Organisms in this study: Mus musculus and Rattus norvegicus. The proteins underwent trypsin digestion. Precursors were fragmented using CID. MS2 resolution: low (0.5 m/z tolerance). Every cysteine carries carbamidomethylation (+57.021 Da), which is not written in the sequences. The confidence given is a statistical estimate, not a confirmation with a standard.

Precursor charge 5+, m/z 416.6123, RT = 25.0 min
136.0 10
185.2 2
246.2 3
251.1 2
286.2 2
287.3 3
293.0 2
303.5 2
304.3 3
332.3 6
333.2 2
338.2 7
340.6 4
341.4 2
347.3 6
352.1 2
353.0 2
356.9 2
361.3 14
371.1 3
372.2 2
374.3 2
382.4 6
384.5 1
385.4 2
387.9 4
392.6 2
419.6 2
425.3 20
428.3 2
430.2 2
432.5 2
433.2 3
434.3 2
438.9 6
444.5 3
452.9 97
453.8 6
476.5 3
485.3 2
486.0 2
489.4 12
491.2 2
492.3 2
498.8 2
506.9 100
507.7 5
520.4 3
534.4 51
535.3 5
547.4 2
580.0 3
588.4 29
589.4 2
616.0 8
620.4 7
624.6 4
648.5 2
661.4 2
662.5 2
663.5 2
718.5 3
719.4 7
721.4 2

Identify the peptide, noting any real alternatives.
RLQHQQLYYQDDSTRK
Match confidence: 0.99

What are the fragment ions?
361.3 y(6) 2+, 425.3 y(7) 2+ +Q, 506.9 y(8) 2+ +Y, 588.4 y(9) 2+ +Y, 452.9 b(7) 2+, 534.4 b(8) 2+ +Y, 136.0 Y immonium

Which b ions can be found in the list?
b7 and b8.

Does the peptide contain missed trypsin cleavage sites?
Yes, 2; the enzyme did not cut after R1 and R15.